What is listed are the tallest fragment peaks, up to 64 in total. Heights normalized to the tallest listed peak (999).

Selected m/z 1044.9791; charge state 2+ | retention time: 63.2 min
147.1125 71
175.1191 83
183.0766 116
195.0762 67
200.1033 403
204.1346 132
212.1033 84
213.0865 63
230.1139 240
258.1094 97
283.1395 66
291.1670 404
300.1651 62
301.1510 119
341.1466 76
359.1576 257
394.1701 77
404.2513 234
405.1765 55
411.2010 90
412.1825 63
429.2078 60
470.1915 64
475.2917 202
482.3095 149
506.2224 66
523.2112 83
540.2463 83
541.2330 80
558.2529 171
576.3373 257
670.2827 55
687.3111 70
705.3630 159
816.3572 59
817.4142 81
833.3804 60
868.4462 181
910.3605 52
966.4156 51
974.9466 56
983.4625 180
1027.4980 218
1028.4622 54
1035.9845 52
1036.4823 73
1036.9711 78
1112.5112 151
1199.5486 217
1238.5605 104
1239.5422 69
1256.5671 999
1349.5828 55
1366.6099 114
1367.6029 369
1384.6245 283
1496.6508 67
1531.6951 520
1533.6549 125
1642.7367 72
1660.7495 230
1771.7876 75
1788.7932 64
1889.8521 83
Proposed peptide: AQTQEFQGSEDYETALSGK (prob. 0.99)
PTMs: none
Share of listed intensity explained: 78%
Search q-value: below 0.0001
Taxon: Homo sapiens
What each peak is: y1 147.1125 | b2-NH3 183.0766 | b2 200.1033 | y2 204.1346 | internal QT-H2O 212.1033 | internal QT 230.1139 | internal QE 258.1094 | b3-H2O 283.1395 | y3 291.1670 | b3 301.1510 | internal TQE-H2O 341.1466 | internal TQE 359.1576 | y4 404.2513 | internal QEF 405.1765 | b4-H2O 411.2010 | b4-NH3 412.1825 | b4 429.2078 | y5 475.2917 | internal TQEF 506.2224 | b5-H2O 540.2463 | b5 558.2529 | y6 576.3373 | b6-H2O 687.3111 | b7-NH3 816.3572 | b7 833.3804 | y8 868.4462 | y9 983.4625 | y10 1112.5112 | y11 1199.5486 | y12-H2O 1238.5605 | y12-NH3 1239.5422 | y12 1256.5671 | y13-H2O 1366.6099 | y13-NH3 1367.6029 | y13 1384.6245 | y14 1531.6951 | y15-H2O 1642.7367 | y15 1660.7495 | y16 1788.7932 | y17 1889.8521

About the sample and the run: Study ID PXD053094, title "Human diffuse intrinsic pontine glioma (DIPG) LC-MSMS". Material from Homo sapiens was analysed. Sample conditions: material: anti-Flag immunoprecipitate from whole-cell lysate; extract: Flag affinity pull-down, SDS-PAGE gel bands. Enzyme used for proteolysis: trypsin. Instrument = Q Exactive HF; fragmentation = HCD.